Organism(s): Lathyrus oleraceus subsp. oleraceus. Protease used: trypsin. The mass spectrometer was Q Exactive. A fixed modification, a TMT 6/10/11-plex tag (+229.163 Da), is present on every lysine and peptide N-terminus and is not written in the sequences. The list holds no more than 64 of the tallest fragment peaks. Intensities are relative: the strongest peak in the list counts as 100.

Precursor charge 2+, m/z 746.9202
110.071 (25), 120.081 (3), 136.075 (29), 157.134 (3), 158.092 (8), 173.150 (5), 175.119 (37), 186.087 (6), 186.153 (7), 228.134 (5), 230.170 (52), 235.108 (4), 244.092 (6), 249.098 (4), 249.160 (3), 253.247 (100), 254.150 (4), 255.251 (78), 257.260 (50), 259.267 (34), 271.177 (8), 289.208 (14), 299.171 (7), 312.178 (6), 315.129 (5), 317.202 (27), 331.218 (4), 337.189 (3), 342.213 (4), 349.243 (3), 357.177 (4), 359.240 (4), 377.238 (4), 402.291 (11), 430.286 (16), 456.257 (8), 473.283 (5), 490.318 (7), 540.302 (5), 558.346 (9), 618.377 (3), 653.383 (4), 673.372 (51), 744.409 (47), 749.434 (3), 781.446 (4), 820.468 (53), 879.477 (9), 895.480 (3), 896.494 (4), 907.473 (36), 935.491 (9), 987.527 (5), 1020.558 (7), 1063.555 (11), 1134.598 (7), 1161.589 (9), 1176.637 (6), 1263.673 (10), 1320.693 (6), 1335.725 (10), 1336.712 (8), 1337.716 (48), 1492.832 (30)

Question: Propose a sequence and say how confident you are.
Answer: {"SIQDAYINAIR": 0.99}

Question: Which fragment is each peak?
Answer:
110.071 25 n/a
120.081 3 n/a
136.075 29 immonium Y
157.134 3 n/a
158.092 8 y1-17
173.150 5 n/a
175.119 37 y1
186.087 6 internal-NA
186.153 7 n/a
228.134 5 internal-IN
230.170 52 tag ion
235.108 4 internal-AY
244.092 6 internal-QD
249.098 4 n/a
249.160 3 n/a
253.247 100 n/a
254.150 4 n/a
255.251 78 n/a
257.260 50 n/a
259.267 34 n/a
271.177 8 y2-17
289.208 14 a1
299.171 7 internal-INA
312.178 6 n/a
315.129 5 internal-QDA
317.202 27 b1
331.218 4 n/a
337.189 3 n/a
342.213 4 y3-17
349.243 3 n/a
357.177 4 internal-IQD
359.240 4 y3
377.238 4 n/a
402.291 11 a2
430.286 16 b2
456.257 8 y4-17
473.283 5 y4
490.318 7 n/a
540.302 5 n/a
558.346 9 b3
618.377 3 n/a
653.383 4 n/a
673.372 51 b4
744.409 47 b5
749.434 3 y6
781.446 4 n/a
820.468 53 y7
879.477 9 a6
895.480 3 n/a
896.494 4 n/a
907.473 36 b6
935.491 9 y8
987.527 5 n/a
1020.558 7 b7
1063.555 11 y9
1134.598 7 b8
1161.589 9 n/a
1176.637 6 y10
1263.673 10 n/a
1320.693 6 n/a
1335.725 10 n/a
1336.712 8 n/a
1337.716 48 n/a
1492.832 30 parent